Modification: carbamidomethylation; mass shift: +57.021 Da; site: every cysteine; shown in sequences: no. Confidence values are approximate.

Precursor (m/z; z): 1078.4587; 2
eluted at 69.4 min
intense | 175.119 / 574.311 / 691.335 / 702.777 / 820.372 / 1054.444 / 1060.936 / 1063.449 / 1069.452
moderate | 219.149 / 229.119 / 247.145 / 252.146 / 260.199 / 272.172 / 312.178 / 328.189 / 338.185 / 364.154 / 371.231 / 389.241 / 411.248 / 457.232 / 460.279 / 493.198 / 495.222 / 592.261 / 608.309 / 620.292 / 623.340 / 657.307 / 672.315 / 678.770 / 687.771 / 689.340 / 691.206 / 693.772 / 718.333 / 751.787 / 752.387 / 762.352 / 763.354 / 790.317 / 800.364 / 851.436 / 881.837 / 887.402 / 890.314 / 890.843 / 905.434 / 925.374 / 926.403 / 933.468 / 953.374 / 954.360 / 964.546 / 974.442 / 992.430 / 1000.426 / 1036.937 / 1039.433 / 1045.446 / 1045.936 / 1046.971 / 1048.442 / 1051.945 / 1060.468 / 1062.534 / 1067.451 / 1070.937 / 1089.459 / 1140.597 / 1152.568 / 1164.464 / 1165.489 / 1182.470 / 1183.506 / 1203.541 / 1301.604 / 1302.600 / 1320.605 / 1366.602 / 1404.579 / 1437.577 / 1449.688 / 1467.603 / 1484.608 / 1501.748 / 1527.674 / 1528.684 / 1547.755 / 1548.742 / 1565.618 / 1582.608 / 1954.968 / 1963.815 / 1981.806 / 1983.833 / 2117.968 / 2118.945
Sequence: FVINYDYPNSSEDYVHR, carrying a calcium ion in place of two protons (+37.947 Da) at an undetermined site
Reliability: 0.90
Source protein: Probable ATP-dependent RNA helicase DDX17 (DDX17, Q92841); Residues: 489-505; Organism: Homo sapiens
Matched peaks:
175.119,y1
312.178,y2
411.248,y3
574.311,y4
689.340,y5
1203.541,y10
1366.602,y11
247.145,b2
790.317,b6
953.374,b7
1164.464,b9
1582.608,b13
1981.806,b16
672.315,y5-NH3
800.364,y6-H2O
887.402,y7-H2O
974.442,y8-H2O
1089.459,y9-NH3
751.787,y12-NH3^2+
219.149,a2
925.374,a7
1069.452,parent-H2O^2+

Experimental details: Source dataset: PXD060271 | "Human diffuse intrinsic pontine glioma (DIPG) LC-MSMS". This one is from Homo sapiens. Conditions of this sample: material: cells; extract: anti-Flag immunoprecipitation. The protease used was trypsin. Setup: Q Exactive HF, HCD.